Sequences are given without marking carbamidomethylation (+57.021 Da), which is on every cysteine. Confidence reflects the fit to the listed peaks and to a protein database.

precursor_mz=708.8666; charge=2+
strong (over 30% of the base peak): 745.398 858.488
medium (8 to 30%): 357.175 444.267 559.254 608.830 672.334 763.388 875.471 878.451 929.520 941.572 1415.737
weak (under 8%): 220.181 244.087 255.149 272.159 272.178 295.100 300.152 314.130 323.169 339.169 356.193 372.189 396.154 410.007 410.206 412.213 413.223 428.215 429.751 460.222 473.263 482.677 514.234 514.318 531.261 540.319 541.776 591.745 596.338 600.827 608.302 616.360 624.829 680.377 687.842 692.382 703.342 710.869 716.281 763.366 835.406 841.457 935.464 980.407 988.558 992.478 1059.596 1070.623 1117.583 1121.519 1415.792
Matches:
* AEVGMALPCLTVR - 99%
Chemical formula: C60H105N17O18S2
Monoisotopic mass: 1415.7265 Da
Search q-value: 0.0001
Measured neutral mass: 1415.719 Da
Assignments: a3 at 272.16, b3 at 300.15, b4-H2O at 339.17, b4 at 357.18, int(MALP) at 413.22, y7 2+ at 429.75, a6 at 531.26, b6 at 559.25, y11 2+ at 608.83, b7 at 672.33, y6 at 745.40, y7-NH3 at 841.46, y7 at 858.49, y8 at 929.52, y10 at 1117.58

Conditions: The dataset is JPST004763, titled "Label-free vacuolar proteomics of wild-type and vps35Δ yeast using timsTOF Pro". The biological material was derived from Saccharomyces cerevisiae. Sample details: strain: BY4741; material: isolated vacuoles; genotype: vps35 deletion; time: stationary phase. Digestion enzyme: trypsin. Spectra were acquired on timsTOF Pro.